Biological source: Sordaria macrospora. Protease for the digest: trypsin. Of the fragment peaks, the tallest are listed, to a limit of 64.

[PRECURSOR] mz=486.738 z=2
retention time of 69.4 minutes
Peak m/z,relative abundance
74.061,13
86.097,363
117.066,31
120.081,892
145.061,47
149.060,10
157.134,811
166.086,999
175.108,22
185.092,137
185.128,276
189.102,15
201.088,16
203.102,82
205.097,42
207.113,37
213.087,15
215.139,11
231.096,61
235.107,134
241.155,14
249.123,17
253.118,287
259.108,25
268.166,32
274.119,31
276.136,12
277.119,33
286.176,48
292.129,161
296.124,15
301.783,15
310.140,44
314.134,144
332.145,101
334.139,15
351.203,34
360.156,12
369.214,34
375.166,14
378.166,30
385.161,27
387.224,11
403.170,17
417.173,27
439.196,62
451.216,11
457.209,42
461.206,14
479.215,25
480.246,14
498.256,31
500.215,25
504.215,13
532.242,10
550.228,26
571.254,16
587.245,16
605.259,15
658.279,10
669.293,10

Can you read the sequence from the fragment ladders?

The precursor has m/z 486.738 and charge 2+, which gives a neutral mass of 971.461 Da.

The y-ion series, read from the C-terminus, with a start of 19.018 (water plus a proton):
y1 166.086: +147.068 = F
y2 253.118: +87.032 = S
y3 310.140: +57.022 = G
y4 457.209: +147.069 = F
Taking the last y ion from MH+ leaves 515.26 = residues left unassigned

b series read N-terminus first; origin at a proton (1.007):
b2 185.128: +184.121 = a gap consistent with A + L/I
b3 286.176: +101.048 = T
b4 387.224: +101.048 = T

Across the two ladders, b 387.224 to the complement of y 457.209: 129.04 = E

These steps get as far as [184.121]TTEFGSF, leaving the gaps open.

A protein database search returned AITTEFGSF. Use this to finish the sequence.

184.121 Da is AI, whose residues add up to 184.121.
Calculated mass 971.460 Da; observed 971.461 Da.

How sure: 0.99
Assignments: 166.086 y_1+ | 120.081 immonium F | 157.134 a_2+ | 86.097 immonium L/I | 253.118 y_2+ | 185.128 b_2+ | 292.129 y_3-H2O+ | 314.134 int TTE-H2O | 185.092 int TT-H2O | 235.107 y_2-H2O+ | 332.145 int TTE | 203.102 int TT | 439.196 y_4-H2O+ | 231.096 int TE | 286.176 b_3+ | 145.061 int GS | 310.140 y_3+ | 457.209 y_4+ | 205.097 int FG | 369.214 b_4-H2O+ | 277.119 int EF | 268.166 b_3-H2O+ | 117.066 int GS-CO | 498.256 b_5-H2O+ | 378.166 int TEF | 259.108 int EF-H2O | 479.215 int TTEF | 175.108 int TT-CO | 249.123 int EF-CO | 213.087 int TE-H2O | 334.139 int EFG | 74.061 immonium T | 360.156 int TEF-H2O | 387.224 b_4+ | 215.139 int IT | 669.293 y_6-H2O+